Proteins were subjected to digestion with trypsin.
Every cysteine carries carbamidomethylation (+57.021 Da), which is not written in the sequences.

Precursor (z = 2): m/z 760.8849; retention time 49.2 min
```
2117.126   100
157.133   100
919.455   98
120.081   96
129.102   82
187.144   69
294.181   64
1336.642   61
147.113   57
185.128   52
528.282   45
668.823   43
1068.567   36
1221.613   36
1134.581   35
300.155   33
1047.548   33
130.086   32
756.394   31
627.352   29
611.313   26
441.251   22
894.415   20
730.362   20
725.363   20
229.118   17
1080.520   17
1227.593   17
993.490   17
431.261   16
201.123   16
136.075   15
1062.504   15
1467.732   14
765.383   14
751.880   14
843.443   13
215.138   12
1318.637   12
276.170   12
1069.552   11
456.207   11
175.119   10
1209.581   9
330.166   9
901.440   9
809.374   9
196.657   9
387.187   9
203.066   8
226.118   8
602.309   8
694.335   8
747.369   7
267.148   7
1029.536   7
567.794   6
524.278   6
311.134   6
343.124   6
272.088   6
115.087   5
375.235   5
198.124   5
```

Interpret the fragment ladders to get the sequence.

The neutral mass calculated from the precursor m/z 760.8849 and charge 2+ is 1519.755 Da.

Take water plus a proton (19.018) as the start and read the y series from the C-terminus:
y1 147.113: +128.095 = K
y2 294.181: +147.068 = F
y3 441.251: +147.070 = F
y4 528.282: +87.031 = S
y5 627.352: +99.070 = V
y6 756.394: +129.042 = E
y7 919.455: +163.061 = Y
y8 1047.548: +128.093 = K
y9 1134.581: +87.033 = S
y10 1221.613: +87.032 = S
y11 1336.642: +115.029 = D
Gap between the last y ion and the whole peptide (MH+): 184.12 = possibly A + L/I (order not shown)

We read the b series from the N-terminus, starting from a proton (1.007):
b2 185.128: +184.121 = possibly A + L/I (order not shown)
b3 300.155: +115.027 = D
b4 387.187: +87.032 = S
b6 602.309: +215.122 = possibly K + S (order not shown)
b7 765.383: +163.074 = Y
b8 894.415: +129.032 = E
b9 993.490: +99.075 = V
b10 1080.520: +87.030 = S
b11 1227.593: +147.073 = F
Remainder from the last b ion to MH+ minus water: 275.16 = possibly F + K (order not shown)

From these steps alone: [gap 184.121]DSSKYEVSFFK.

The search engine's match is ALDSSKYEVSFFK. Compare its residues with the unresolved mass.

184.121 = AL (calculated 184.121)
Whole peptide: calculated 1519.756 Da, measured 1519.755.

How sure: secure
Matched peaks:
* 157.133 = a2
* 919.455 = y7
* 120.081 = imm F
* 129.102 = y1-H2O
* 294.181 = y2
* 1336.642 = y11
* 147.113 = y1
* 185.128 = b2
* 528.282 = y4
* 668.823 = y11++
* 1221.613 = y10
* 1134.581 = y9
* 300.155 = b3
* 1047.548 = y8
* 130.086 = y1-NH3
* 756.394 = y6
* 627.352 = y5
* 611.313 = y10++
* 441.251 = y3
* 894.415 = b8
* 725.363 = y12++
* 229.118 = internal LD
* 1080.520 = b10
* 1227.593 = b11
* 993.490 = b9
* 201.123 = internal LD-CO
* 136.075 = imm Y
* 1062.504 = b10-H2O
* 765.383 = b7
* 751.880 = precursor-H2O++
* 1318.637 = y11-H2O
* 276.170 = y2-H2O
* 456.207 = b5-H2O
* 1209.581 = b11-H2O
* 901.440 = y7-H2O
* 387.187 = b4
* 203.066 = internal DS
* 602.309 = b6
* 747.369 = b7-H2O
* 1029.536 = y8-H2O
* 567.794 = y9++
* 524.278 = y8++